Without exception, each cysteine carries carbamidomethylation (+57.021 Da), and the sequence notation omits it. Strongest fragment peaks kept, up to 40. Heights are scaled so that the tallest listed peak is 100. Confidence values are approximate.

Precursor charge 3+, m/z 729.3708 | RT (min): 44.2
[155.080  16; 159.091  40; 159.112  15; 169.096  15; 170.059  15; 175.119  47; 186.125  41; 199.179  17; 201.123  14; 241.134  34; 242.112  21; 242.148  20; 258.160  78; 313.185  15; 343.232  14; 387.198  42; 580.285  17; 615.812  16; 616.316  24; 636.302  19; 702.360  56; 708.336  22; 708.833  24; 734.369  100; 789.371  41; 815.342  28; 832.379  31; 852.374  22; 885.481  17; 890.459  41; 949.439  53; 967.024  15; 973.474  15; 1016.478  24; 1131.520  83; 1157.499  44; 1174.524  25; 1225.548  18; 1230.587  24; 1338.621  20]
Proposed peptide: IQGVGQHKIEFPSEYSPNR 90%
Modified residues: none | Chemical formula: C97H148N28O30 | Precursor error: -0.5 ppm | Explained intensity: 21% | Cleavages seen: 7 of 18 | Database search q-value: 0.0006 | Organism: Dreissena polymorpha | Order not shown by the fragments: I1-Q2, G3-K8, E10-F11, S13-E14, Y15-N18
Marked peaks:
y1 +R 175.119
y5 636.302
y7 +SE 852.374
y8 +P 949.439
y10 +EF 1225.548
y11 +I 1338.621
b2 +IQ 242.148
b7-H2O 702.360

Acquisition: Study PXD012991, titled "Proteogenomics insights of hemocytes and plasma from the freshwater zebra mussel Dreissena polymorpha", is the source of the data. The sample originates from Dreissena polymorpha. Proteins were digested with trypsin. MS used: Q Exactive.